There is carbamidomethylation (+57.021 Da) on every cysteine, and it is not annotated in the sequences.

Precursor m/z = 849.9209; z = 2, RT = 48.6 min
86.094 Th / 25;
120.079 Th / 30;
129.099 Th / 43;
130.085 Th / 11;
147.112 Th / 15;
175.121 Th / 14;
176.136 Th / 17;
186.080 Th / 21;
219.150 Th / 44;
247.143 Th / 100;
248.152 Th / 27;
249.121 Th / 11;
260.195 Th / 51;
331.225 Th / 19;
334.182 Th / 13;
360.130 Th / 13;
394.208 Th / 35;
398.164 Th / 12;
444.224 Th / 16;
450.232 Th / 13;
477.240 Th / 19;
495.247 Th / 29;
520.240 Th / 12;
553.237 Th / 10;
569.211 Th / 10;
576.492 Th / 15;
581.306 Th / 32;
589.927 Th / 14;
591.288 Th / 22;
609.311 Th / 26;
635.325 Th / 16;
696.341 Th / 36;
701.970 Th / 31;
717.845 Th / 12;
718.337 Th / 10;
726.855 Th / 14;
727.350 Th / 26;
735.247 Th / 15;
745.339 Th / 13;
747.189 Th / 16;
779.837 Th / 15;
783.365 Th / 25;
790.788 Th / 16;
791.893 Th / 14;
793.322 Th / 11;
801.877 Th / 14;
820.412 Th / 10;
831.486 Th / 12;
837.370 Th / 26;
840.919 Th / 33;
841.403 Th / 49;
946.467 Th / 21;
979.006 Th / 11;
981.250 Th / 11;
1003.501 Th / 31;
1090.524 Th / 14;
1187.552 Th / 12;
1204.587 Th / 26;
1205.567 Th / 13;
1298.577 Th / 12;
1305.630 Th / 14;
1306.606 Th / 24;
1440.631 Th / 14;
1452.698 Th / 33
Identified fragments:
147.112 → y1 +K
260.195 → y2 +I
946.467 → y9
1003.501 → y10 +G
1090.524 → y11 +S
1204.587 → y12 +N
1305.630 → y13 +T
1452.698 → y14 +F
726.855 → y14(2+)
247.143 → b2 +VF
394.208 → b3 +F
609.311 → b5 +TN
696.341 → b6 +S
130.085 → y1-17
1187.552 → y12-17
717.845 → y14-18(2+)
718.337 → y14-17(2+)
591.288 → b5-18
837.370 → b8-17
219.150 → a2
581.306 → a5
840.919 → prec-18(2+)
841.403 → prec-17(2+)
249.121 → internal-FT
86.094 → immonium L/I
120.079 → immonium F
Suggested sequence: VFFTNSGTEANEAAIK
Confidence: 99%
PTMs: none
Monoisotopic mass: 1697.8261 Da
Mass error: +0.7 ppm
Backbone bonds with an ion: 8 of 15
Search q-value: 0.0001
Observed mass: 1697.827 Da
Residues the ladder does not order: V1-F2, T8-A14

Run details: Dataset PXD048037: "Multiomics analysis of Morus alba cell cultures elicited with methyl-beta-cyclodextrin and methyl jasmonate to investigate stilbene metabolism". Material from Morus alba was analysed. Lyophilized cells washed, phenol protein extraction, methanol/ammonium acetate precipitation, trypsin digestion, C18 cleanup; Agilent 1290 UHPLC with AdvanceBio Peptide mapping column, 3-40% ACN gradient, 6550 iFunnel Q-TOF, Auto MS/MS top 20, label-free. The enzyme used for digestion was trypsin. Run on 6550 iFunnel Q-TOF LC/MS, fragmented with CID.